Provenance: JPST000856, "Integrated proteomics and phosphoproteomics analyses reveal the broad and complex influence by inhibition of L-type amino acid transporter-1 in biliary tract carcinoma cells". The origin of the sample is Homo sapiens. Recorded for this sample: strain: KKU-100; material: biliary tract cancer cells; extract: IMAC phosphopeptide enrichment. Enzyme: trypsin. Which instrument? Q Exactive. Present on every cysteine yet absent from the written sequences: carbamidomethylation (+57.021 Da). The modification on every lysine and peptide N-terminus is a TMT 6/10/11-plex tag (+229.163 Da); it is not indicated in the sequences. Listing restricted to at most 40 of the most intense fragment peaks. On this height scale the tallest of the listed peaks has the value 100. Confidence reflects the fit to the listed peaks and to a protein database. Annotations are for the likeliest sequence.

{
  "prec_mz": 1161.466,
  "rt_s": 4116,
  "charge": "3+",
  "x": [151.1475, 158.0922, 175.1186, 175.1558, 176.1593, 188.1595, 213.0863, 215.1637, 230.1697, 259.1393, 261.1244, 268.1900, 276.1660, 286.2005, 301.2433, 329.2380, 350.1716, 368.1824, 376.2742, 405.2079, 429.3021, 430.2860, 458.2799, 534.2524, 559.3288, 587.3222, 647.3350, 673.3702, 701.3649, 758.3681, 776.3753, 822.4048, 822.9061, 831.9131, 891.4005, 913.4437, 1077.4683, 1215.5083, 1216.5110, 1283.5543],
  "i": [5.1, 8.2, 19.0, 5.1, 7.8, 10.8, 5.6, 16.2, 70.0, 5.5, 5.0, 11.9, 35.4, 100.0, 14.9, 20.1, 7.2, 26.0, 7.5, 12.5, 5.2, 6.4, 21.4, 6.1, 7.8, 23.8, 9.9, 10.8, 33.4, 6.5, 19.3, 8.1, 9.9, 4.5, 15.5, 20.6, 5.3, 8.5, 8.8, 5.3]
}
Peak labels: {"whole tag": 230.17, "y2": 276.17, "b4": 701.36, "b3": 587.32, "b2": 458.28, "b6": 913.44, "b1": 329.24, "y6": 776.38, "y1": 175.12, "y7": 891.40, "a1": 301.24, "y3": 405.21, "a4": 673.37, "y5": 647.34, "y1-17": 158.09, "a3": 559.33, "y6-18": 758.37, "a2": 430.29, "y4": 534.25, "PD internal": 213.09, "y2-17": 259.14, "y9": 1077.47, "b10-98": 1283.55, "AK internal": 429.30}
Proposed sequence: VEENPDADS(+79.97)DFDAKS(+79.97)S(+79.97)ADDEIEETR
Conf.: good
PTMs: phosphorylation on S9, phosphorylation on S15 and phosphorylation on S16 | Calculated mass: 3481.3778 Da | Backbone bonds with an ion: 13 of 24 | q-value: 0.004 | From protein: Nuclear speckle splicing regulatory protein 1 (NSRP1, Q9H0G5) | Residues: 240-264 | Taxon: Homo sapiens | Precursor neutral mass: 3481.376 Da